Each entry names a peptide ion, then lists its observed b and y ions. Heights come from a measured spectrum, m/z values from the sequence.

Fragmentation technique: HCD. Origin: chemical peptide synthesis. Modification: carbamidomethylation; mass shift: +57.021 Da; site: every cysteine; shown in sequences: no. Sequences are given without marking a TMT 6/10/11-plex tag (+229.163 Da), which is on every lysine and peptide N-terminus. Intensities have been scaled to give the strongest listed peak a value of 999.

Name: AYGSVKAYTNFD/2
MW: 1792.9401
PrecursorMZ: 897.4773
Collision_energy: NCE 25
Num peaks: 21
281.113 50 y(2)
301.207 480 b(1)
395.156 40 y(3)
464.271 280 b(2)
496.204 50 y(4)
521.292 70 b(3)
532.829 340 b(6)(2+)
568.347 380 b(7)(2+)
608.324 120 b(4)
649.879 599 b(8)(2+)
659.267 40 y(5)
700.403 509 b(9)(2+)
707.393 160 b(5)
730.304 40 y(6)
757.424 829 b(10)(2+)
830.959 999 b(11)(2+)
1064.651 70 b(6)
1087.562 80 y(7)
1135.688 50 b(7)
1330.684 70 y(10)
1493.747 60 y(11)

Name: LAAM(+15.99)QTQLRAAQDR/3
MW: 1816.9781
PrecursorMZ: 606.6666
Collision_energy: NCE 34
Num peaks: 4
175.119 999 y(1)
343.254 166 b(1)
485.328 166 b(3)
822.440 166 b(13)(2+)

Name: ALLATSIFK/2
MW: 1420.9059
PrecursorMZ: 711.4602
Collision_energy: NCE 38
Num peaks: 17
301.207 899 b(1)
376.276 569 y(1)
414.291 999 b(2)
448.276 60 y(6)(2+)
523.344 569 y(2)
527.375 699 b(3)
598.413 490 b(4)
636.428 190 y(3)
699.460 280 b(5)
723.460 320 y(4)
786.492 280 b(6)
824.508 390 y(5)
895.545 490 y(6)
899.576 120 b(7)
1008.629 290 y(7)
1046.645 90 b(8)
1121.713 180 y(8)